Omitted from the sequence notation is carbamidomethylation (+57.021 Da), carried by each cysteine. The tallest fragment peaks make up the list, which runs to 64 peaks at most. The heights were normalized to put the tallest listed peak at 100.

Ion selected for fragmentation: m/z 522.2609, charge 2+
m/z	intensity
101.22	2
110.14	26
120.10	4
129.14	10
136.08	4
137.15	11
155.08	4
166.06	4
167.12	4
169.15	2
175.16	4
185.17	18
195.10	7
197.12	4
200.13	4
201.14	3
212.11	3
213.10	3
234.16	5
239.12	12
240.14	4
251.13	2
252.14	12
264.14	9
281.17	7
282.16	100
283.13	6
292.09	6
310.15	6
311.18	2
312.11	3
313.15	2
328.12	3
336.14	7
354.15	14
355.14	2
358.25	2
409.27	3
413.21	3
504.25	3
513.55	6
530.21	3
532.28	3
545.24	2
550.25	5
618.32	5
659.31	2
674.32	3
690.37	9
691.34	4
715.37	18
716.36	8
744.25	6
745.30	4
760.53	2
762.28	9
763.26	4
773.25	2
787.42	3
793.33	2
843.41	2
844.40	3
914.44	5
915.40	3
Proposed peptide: HTDPVPDPR(+10.01)
Chance of being right: 0.99
Chemical formula: C38[13C]6H68N10[15N]4O15 | Protein: Sarcoplasmic/endoplasmic reticulum calcium ATPase 2 (ATP2A2, P16615) | Measured neutral mass: 1042.507 Da
Peak identities:
101.22	2	n/a
110.14	26	n/a
120.10	4	n/a
129.14	10	n/a
136.08	4	n/a
137.15	11	n/a
155.08	4	n/a
166.06	4	n/a
167.12	4	y1-H2O
169.15	2	n/a
175.16	4	n/a
185.17	18	y1
195.10	7	n/a
197.12	4	n/a
200.13	4	n/a
201.14	3	n/a
212.11	3	n/a
213.10	3	n/a
234.16	5	n/a
239.12	12	b2
240.14	4	n/a
251.13	2	n/a
252.14	12	n/a
264.14	9	y2-H2O
281.17	7	n/a
282.16	100	y2
283.13	6	n/a
292.09	6	n/a
310.15	6	n/a
311.18	2	n/a
312.11	3	n/a
313.15	2	n/a
328.12	3	n/a
336.14	7	b3-H2O
354.15	14	b3
355.14	2	b3 13C
358.25	2	n/a
409.27	3	n/a
413.21	3	n/a
504.25	3	n/a
513.55	6	n/a
530.21	3	n/a
532.28	3	b5-H2O
545.24	2	n/a
550.25	5	b5
618.32	5	n/a
659.31	2	n/a
674.32	3	n/a
690.37	9	y6
691.34	4	y6 13C
715.37	18	n/a
716.36	8	n/a
744.25	6	b7-H2O
745.30	4	b7-H2O 13C
760.53	2	n/a
762.28	9	b7
763.26	4	b7 13C
773.25	2	n/a
787.42	3	y7-H2O
793.33	2	n/a
843.41	2	n/a
844.40	3	n/a
914.44	5	n/a
915.40	3	n/a

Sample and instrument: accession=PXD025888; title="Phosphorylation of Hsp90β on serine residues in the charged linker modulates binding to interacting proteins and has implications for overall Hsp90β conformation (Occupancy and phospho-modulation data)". The sample is from Homo sapiens. The instrument was Orbitrap Fusion. Fragments were measured at unit resolution, so match them within 0.5 m/z.